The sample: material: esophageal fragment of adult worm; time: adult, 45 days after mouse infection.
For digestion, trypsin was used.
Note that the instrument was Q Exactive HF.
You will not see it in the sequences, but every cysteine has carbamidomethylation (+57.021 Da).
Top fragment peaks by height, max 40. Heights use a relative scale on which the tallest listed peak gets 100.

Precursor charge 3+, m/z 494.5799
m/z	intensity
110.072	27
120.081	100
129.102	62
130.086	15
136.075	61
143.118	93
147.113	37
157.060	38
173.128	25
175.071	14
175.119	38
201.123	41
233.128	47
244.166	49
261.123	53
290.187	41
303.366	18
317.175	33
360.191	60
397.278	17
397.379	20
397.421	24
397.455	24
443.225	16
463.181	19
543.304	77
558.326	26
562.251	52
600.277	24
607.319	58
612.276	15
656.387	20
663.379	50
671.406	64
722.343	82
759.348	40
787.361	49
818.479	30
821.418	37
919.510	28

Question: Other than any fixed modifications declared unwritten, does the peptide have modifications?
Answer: Negative.

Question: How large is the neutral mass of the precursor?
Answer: In daltons, 1480.718, from (m/z − 1.00728) × 3.

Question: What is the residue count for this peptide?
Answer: 13 amino acid residues.

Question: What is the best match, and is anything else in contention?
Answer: SDPYVVVDFQGQK (99%)

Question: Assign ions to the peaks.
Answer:
147.113	y1
607.319	y5
722.343	y6
821.418	y7
463.181	b4
562.251	b5
129.102	y1-H2O
130.086	y1-NH3
443.225	y4-NH3
175.071	a2
360.191	internal PYV
558.326	internal PYVVV
120.081	imm F
136.075	imm Y